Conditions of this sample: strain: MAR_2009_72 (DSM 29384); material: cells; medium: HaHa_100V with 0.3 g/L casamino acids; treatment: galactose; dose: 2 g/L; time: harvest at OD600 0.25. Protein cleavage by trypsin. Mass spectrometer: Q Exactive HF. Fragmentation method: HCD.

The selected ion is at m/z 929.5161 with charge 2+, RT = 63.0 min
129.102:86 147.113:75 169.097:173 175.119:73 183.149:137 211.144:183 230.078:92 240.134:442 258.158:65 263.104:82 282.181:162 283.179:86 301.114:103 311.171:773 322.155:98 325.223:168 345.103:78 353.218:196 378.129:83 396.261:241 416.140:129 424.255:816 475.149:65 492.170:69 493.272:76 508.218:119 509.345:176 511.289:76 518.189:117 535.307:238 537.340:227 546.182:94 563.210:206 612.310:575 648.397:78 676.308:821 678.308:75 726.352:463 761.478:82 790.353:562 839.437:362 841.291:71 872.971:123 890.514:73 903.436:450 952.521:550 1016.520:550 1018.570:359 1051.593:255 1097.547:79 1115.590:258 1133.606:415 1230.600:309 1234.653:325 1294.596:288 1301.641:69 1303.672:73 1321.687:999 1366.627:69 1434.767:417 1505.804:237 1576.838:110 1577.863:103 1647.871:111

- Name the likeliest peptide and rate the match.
  * IPAAAISTN(deam)GAELLSTSLK (confident, 99%)

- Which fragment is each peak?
  129.10 y1-H2O | 147.11 y1 | 183.15 a2 | 211.14 b2 | 240.13 internal PAA | 282.18 b3 | 311.17 internal PAAA | 325.22 a4 | 353.22 b4 | 396.26 a5 | 424.26 b5 | 509.35 a6 | 511.29 internal PAAAIS | 535.31 y5 | 537.34 b6 | 648.40 y6 | 761.48 y7 | 872.97 y18^2 | 890.51 y8 | 1018.57 y10 | 1097.55 b12 | 1115.59 y11-H2O | 1133.61 y11 | 1234.65 y12 | 1303.67 y13-H2O | 1321.69 y13 | 1434.77 y14 | 1505.80 y15 | 1576.84 y16 | 1647.87 y17

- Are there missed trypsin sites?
  No missed sites.

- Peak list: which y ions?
  y1, y5, y6, y7, y8, y10, y11, y12, y13, y14, y15, y16, y17 and y18.

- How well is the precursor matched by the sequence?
  Expected m/z 929.5120; deviation +4.4 ppm.

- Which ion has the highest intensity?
  The peak at m/z 1321.687 belongs to y13, i.e. the last 13 residues (STNGAELLSTSLK), charge 1+.